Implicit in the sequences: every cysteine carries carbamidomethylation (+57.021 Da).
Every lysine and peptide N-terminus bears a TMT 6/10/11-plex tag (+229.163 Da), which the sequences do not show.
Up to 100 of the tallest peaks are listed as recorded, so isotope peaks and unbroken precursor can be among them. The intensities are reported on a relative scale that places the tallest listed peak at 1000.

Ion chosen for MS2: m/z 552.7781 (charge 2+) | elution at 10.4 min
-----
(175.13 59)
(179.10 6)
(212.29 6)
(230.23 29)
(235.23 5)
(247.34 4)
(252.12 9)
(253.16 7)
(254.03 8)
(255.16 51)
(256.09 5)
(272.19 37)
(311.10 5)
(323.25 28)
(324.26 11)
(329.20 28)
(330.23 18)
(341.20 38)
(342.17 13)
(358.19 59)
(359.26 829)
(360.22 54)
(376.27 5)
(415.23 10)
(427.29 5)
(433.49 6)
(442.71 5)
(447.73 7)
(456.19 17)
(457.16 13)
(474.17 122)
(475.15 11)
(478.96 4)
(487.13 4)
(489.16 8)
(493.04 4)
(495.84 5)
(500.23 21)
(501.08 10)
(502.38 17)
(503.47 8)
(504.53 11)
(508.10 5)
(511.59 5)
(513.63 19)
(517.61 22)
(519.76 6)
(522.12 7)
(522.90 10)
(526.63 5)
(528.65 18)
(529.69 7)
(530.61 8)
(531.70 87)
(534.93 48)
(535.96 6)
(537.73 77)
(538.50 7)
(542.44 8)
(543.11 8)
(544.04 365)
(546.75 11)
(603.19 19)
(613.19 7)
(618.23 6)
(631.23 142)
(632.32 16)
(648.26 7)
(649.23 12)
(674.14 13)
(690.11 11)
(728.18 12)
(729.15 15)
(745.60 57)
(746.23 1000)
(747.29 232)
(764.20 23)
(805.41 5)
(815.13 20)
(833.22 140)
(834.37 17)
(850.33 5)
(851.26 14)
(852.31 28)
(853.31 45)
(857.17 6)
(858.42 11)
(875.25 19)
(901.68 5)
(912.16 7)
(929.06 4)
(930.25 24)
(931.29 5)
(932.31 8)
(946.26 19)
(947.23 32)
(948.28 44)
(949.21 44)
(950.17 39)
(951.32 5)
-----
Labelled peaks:
m/z 175.13: y1
m/z 272.19: y2
m/z 359.26: y3
m/z 358.19: b1
m/z 631.23: b4
m/z 746.23: b5
m/z 833.22: b6
m/z 930.25: b7
m/z 255.16: y2-17
m/z 341.20: y3-18
m/z 474.17: y4 or a3
m/z 544.04: p-18^2
m/z 360.22: y3 13C
m/z 632.32: b4 13C
m/z 834.37: b6 13C
m/z 931.29: b7 13C
Suggested sequence: QGSEDSPR (firm, 99%)
Mods: only the fixed ones
Calculated mass: 1103.5410 Da
Precursor mass error: +0.6 ppm
Backbone bonds with an ion: 5 of 7
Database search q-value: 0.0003
Protein: Isoform 2 of Calcium/calmodulin-dependent protein kinase kinase 2 (Camkk2, Q8C078-2)
Taxon: Mus musculus
Residues the ladder does not order: G2-E4

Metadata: The biological source of the sample is Mus musculus. Proteins were cut into peptides with trypsin. Fragmentation by CID. Low-resolution MS/MS; allow 0.5 m/z on fragment masses.